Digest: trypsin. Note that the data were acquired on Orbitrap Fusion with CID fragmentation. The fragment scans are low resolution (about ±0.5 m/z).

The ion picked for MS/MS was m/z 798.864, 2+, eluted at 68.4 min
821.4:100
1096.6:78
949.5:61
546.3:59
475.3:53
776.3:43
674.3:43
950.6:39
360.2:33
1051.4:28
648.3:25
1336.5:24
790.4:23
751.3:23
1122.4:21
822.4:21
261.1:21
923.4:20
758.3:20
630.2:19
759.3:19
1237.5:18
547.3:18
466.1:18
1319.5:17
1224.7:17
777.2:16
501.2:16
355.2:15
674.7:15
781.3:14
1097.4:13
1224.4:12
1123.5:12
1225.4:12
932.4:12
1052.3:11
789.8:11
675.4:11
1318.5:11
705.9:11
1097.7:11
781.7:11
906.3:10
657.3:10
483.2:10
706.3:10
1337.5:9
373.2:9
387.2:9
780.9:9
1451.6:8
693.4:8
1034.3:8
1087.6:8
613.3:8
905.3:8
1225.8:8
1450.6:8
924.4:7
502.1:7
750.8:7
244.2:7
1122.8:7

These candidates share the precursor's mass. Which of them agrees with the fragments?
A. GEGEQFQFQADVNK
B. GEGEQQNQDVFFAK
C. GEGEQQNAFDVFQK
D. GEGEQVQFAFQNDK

A, sequence GEGEQFQFQADVNK. Matched b and y ions per candidate: 22 for A, 8 for B, 8 for C and 8 for D.

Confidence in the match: 99%
Fragment matches: y2 (261.1), y3 (360.2), y4 (475.3), y5 (546.3), y6 (674.3), y7 (821.4), y8 (949.5), y9 (1096.6), y10 (1224.7), y12++ (705.9), b4 (373.2), b5 (501.2), b6 (648.3), b7 (776.3), b8 (923.4), b9 (1051.4), b10 (1122.4), b11 (1237.5), b12 (1336.5), b13 (1450.6), y6-NH3 (657.3), y8-NH3 (932.4), b4-H2O (355.2), b5-H2O (483.2), b6-H2O (630.2), b7-H2O (758.3), b8-H2O (905.3), b8-NH3 (906.3), b12-H2O (1318.5), b12-NH3 (1319.5), p-H2O++ (789.8), y5 M+1 (547.3), b7 M+1 (777.2), y7 M+1 (822.4), b8 M+1 (924.4), y8 M+1 (950.6), b9 M+1 (1052.3), b12 M+1 (1337.5), b13 M+1 (1451.6)